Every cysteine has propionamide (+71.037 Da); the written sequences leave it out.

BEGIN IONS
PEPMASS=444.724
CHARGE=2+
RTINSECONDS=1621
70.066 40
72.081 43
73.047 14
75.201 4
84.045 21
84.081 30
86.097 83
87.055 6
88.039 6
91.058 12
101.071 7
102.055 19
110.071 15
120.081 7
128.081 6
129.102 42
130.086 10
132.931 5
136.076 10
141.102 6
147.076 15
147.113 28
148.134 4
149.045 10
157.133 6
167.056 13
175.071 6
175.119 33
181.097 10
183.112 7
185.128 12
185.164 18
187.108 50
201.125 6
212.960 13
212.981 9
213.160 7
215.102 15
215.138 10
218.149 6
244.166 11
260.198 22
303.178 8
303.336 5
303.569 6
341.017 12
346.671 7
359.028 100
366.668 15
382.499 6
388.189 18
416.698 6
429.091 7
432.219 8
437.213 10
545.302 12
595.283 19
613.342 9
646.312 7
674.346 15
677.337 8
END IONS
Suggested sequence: DVELEQR (confidence 98%)
Modifications: none
Formula: C36H61N11O15
Calculated mass: 887.4349 Da
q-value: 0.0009
Identified fragments:
imm. L/I: 86.10
a2: 187.11
imm. V: 72.08
y1: 175.12
imm. E-H2O: 84.05
imm. E: 102.06
y5: 674.35
b2: 215.10
y4: 545.30
y3: 432.22
y2: 303.18
imm. Q: 101.07
a1: 88.04

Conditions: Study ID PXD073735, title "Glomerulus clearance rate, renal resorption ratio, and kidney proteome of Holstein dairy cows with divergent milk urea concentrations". The sample material stems from Bos taurus. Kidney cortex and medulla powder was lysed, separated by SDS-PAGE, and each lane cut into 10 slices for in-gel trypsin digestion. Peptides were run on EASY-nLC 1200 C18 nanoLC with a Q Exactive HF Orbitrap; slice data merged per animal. Sample conditions: strain: German Holstein; material: kidney cortex and medulla; medium: total mixed ration, 15% crude protein. Digestion enzyme: trypsin. Analysis was carried out on Q Exactive HF.